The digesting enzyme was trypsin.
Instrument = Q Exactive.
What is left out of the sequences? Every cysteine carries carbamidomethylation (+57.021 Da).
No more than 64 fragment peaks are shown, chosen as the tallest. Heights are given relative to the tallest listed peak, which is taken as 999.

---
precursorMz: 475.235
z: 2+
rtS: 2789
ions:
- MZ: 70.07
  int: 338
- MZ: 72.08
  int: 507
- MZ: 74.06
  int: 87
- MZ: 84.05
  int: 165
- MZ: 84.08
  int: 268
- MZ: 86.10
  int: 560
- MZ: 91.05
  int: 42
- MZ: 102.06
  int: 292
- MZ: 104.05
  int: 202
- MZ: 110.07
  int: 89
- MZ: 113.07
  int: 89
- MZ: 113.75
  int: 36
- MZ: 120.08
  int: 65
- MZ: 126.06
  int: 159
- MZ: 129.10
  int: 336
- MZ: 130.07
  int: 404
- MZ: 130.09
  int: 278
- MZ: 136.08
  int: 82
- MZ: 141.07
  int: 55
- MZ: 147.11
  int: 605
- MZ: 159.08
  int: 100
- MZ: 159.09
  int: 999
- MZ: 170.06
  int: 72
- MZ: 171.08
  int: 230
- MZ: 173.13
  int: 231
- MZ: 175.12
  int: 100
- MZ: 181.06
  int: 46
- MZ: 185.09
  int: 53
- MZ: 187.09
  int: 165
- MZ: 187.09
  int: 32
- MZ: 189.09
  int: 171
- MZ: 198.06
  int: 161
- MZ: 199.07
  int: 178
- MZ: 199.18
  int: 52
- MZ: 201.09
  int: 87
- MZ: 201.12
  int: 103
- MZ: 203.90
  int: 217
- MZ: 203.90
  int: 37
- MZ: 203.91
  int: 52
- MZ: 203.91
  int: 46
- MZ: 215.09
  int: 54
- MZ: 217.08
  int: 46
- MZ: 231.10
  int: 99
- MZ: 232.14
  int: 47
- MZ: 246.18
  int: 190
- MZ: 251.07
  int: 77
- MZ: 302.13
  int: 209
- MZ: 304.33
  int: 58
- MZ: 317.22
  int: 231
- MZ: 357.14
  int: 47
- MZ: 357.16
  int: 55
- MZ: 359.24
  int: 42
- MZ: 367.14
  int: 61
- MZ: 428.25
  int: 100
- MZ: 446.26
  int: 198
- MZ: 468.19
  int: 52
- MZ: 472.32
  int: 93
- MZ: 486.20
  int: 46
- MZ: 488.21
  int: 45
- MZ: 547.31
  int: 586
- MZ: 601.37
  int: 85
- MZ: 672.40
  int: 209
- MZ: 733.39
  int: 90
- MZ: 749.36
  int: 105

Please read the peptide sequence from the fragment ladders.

The precursor is at m/z 475.235, its charge is 2+, and its neutral mass is 948.455 Da.

y ladder, read from the C-terminal end, beginning with water plus a proton (19.018):
y1 147.11: +128.09 = K
y2 246.18: +99.07 = V
y3 317.22: +71.04 = A
y4 446.26: +129.04 = E
y5 547.31: +101.05 = T
y6 733.39: +186.08 = W
Subtract the last y ion from the whole peptide (MH+): 216.07 = a gap that could be D + T, or E + S

So far the sequence reads <gap 216.07>WTEAVK, with masses in place of the unread parts.

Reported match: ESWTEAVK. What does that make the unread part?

216.07: ES, 216.075 by calculation
Its calculated mass is 948.455 Da, and the precursor gives 948.455.

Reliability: very high
Fragment annotation: 72.08 -> V immonium, 74.06 -> T immonium, 84.05 -> E-H2O immonium, 84.08 -> K-NH3 immonium, 102.06 -> a1, 129.10 -> y1-H2O, 130.09 -> y1-NH3, 147.11 -> y1, 159.09 -> W immonium, 189.09 -> a2, 199.07 -> b2-H2O, 201.09 -> int(EA), 217.08 -> b2, 231.10 -> int(TE), 246.18 -> y2, 302.13 -> int(TEA), 317.22 -> y3, 428.25 -> y4-H2O, 446.26 -> y4, 486.20 -> b4-H2O, 488.21 -> int(WTEA), 547.31 -> y5, 733.39 -> y6